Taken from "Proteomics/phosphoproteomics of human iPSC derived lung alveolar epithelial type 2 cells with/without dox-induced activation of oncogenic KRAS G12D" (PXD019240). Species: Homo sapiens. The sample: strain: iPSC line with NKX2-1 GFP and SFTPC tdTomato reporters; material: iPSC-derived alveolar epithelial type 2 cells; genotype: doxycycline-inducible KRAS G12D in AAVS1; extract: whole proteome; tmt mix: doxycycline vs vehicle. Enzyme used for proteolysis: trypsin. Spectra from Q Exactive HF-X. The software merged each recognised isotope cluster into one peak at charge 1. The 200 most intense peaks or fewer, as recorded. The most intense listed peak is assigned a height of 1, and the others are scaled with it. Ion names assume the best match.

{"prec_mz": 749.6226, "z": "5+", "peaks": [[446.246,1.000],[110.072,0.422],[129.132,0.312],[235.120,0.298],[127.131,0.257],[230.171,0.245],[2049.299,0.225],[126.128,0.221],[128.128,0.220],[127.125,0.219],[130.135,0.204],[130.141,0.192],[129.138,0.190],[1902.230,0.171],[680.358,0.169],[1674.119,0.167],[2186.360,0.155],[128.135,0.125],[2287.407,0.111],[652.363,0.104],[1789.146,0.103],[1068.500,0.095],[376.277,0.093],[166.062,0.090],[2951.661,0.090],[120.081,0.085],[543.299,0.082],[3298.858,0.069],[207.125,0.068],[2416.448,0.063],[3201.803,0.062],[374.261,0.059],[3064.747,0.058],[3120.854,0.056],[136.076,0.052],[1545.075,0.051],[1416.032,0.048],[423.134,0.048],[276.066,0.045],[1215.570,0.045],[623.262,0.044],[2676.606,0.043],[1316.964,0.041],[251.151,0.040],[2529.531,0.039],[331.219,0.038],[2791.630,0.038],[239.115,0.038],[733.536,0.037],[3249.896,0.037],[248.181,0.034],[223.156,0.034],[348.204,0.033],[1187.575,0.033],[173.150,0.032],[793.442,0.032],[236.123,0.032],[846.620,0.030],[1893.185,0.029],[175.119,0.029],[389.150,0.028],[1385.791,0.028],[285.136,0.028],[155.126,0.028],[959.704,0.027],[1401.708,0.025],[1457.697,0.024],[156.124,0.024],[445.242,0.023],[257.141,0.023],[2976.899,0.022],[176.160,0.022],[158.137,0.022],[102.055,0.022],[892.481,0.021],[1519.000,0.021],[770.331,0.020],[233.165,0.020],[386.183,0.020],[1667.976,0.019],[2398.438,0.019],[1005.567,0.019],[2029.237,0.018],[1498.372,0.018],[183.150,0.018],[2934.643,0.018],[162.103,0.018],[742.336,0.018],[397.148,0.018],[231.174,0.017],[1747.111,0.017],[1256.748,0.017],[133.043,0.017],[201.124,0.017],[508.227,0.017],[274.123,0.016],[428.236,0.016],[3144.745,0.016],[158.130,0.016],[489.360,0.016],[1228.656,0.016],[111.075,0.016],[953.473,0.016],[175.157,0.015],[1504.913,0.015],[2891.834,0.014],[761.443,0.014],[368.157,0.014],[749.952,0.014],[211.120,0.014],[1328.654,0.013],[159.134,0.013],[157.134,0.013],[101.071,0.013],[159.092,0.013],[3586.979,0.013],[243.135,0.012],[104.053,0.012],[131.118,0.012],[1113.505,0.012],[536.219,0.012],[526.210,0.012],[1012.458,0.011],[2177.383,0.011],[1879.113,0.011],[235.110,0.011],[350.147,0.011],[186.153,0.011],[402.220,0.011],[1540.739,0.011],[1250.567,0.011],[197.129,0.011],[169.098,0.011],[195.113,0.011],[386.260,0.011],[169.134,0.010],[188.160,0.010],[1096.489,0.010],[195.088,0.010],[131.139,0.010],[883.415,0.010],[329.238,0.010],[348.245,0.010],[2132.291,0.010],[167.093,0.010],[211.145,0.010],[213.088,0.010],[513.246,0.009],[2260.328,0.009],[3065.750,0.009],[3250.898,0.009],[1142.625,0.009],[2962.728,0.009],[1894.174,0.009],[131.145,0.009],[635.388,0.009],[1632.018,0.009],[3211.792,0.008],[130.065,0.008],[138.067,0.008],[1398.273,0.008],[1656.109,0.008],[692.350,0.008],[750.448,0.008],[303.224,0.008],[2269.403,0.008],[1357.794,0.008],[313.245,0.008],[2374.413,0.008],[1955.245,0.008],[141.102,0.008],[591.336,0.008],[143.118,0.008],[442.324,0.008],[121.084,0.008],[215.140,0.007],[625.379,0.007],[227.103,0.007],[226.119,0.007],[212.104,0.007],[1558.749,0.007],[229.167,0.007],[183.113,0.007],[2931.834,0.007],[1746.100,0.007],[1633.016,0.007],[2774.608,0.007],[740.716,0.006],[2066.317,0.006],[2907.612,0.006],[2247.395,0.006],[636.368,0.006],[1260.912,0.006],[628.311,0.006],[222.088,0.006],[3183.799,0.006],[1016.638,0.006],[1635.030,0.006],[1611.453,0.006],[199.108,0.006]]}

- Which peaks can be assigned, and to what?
  102.055 immonium E; 110.072 immonium H; 111.075 immonium H isotope; 120.081 immonium F; 121.084 immonium F isotope; 126.128 reporter; 127.125 reporter; 127.131 reporter; 128.128 reporter; 128.135 reporter; 129.132 reporter; 129.138 reporter; 130.135 reporter; 130.141 reporter; 131.139 reporter; 131.145 reporter; 133.043 immonium C(cam); 207.125 int(PH-CO); 211.120 int(TH-CO); 213.088 int(DP); 215.140 int(LE-CO); 223.156 int(HL-CO); 230.171 cleaved tag; 231.174 cleaved tag isotope; 235.120 int(PH); 236.123 int(PH) isotope; 239.115 int(TH); 243.135 int(LE); 251.151 int(HL); 257.141 int(HF-CO); 274.123 int(LC(cam)); 276.066 int(C(cam)D); 285.136 int(HF); 303.224 a1; 331.219 b1; 348.204 int(PHL); 350.147 int(DPH); 368.157 int(ETH); 376.277 y1; 386.183 int(THF); 389.150 int(LC(cam)D); 423.134 int(C(cam)DF); 428.236 b2-H2O; 446.246 b2; 513.246 int(HFLD); 526.210 int(HLC(cam)D); 536.219 int(LC(cam)DF); 543.299 b3; 623.262 int(PHLC(cam)D); 652.363 a4; 680.358 b4; 733.536 y2; 770.331 int(PHLC(cam)DF); 793.442 b5; 846.620 y3; 953.473 b6; 959.704 y4; 1016.638 y11-NH3 2+; 1068.500 b7; 1187.575 a8; 1215.570 b8; 1256.748 y15-NH3 2+; 1316.964 y5; 1328.654 b9; 1416.032 y6; 1457.697 b10; 1540.739 b11-H2O; 1545.075 y7; 1558.749 b11; 1656.109 y8-H2O; 1674.119 y8; 1789.146 y9; 1902.230 y10; 2049.299 y11; 2186.360 y12; 2269.403 y13-H2O; 2287.407 y13; 2398.438 y14-H2O; 2416.448 y14; 2529.531 y15; 2676.606 y16; 2774.608 y17-NH3; 2791.630 y17; 2934.643 y18-NH3; 2951.661 y18; 3064.747 y19; 3065.750 y19 isotope; 3183.799 y20-H2O; 3201.803 y20; 3298.858 y21

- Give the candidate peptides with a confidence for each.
  (tmt)-TDPHLC(cam)DFLETHFLDEEVK(tmt)LIK(tmt)K(tmt) - secure

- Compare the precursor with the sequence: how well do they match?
  The calculated m/z comes out at 749.6229, for an error of -0.4 ppm.

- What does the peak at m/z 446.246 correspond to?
  m/z 446.246, ion b2, the first 2 residues (TD), charge 1+.

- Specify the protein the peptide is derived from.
  Ferritin light chain (FTL, P02792), residues 122 to 144.